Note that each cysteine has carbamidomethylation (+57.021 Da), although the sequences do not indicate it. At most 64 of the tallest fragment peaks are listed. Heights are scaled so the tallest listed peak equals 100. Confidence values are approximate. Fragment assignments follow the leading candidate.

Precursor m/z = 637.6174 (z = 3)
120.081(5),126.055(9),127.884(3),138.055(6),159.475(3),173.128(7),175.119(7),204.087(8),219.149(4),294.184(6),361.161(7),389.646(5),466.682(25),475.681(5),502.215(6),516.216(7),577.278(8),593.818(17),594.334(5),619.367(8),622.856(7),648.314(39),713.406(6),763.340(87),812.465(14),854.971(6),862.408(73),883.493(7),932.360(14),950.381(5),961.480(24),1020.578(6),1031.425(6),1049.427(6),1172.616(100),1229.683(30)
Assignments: 763.340 is y6 | 862.408 is y7 | 648.314 is y5 | 466.682 is b9-H2O++ | 961.480 is y8 | 932.360 is b9-H2O | 577.278 is y4 | 175.119 is y1 | 516.216 is b10-H2O++ | 1031.425 is b10-H2O | 1049.427 is b10 | 950.381 is b9 | 389.646 is b7++ | 475.681 is b9++
Interpretation: GDHYGTM[Oxidation]ATVVDAECIR
Confidence: highly likely, 90%
Mods: oxidation on M7
Elemental formula: C78H123N23O29S2
Share of listed intensity explained: 54%
Backbone bonds with an ion: 7 of 16
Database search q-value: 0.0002
Protein: 5'-3' exoribonuclease 1 (LOC113502334, A0A7E5WHN5)
Residues the ladder does not order: G1-M7, A8-T9, E14-I16

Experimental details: The study's record names Spodoptera frugiperda and Trichoplusia ni. Experimental condition: strain: High Five; material: cells; extract: tryptic peptides, high pH reversed-phase prefractionated; method: MaxQuant Andromeda peak list, HCD FTMS. The peptides come from proteins digested with trypsin. Charge deconvolution was applied to those fragments whose charge was readable.